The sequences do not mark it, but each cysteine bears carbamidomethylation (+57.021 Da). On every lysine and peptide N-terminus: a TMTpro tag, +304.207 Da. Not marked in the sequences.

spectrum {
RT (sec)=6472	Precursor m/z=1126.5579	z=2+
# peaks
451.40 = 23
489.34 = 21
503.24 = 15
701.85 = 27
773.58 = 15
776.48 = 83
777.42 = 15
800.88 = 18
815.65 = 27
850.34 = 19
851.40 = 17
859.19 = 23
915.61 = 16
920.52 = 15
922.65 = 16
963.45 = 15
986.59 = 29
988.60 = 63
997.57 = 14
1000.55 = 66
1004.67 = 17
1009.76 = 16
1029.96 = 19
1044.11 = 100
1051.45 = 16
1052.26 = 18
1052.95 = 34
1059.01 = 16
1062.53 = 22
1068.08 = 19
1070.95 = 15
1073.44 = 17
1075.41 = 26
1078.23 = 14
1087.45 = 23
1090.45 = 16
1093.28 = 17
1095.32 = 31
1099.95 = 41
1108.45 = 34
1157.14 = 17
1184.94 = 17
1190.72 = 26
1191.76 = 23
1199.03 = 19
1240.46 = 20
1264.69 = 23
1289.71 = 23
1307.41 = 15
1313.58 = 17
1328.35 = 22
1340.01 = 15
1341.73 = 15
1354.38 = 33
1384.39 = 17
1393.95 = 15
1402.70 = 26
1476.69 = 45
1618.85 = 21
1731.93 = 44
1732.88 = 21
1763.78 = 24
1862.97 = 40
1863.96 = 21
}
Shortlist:
  AIGTEPDSDVLSEIMHSF	99%
Formula: C92[13C]7H155N21[15N]2O34S
Error: +0.4 ppm
Explained intensity: 47%
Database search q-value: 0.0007
Taxon: Homo sapiens
What each peak is: 489.34 [b2], 503.24 [y4-H2O], 776.48 [b5], 777.42 [b5 13C], 850.34 [y7], 963.45 [y8], 988.60 [b7], 1000.55 [b16 2+], 1044.11 [b17 2+], 1062.53 [y9], 1190.72 [b9], 1191.76 [b9 13C], 1264.69 [y11], 1289.71 [b10], 1402.70 [b11], 1476.69 [y13], 1618.85 [b13], 1731.93 [b14], 1732.88 [b14 13C], 1763.78 [y16], 1862.97 [b15], 1863.96 [b15 13C]

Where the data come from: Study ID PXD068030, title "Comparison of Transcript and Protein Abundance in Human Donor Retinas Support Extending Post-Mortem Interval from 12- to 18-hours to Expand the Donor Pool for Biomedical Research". The biological material was derived from Homo sapiens. Protease: trypsin. Fragmentation by CID; spectra measured on Orbitrap Eclipse. Low-resolution MS/MS; allow 0.5 m/z on fragment masses.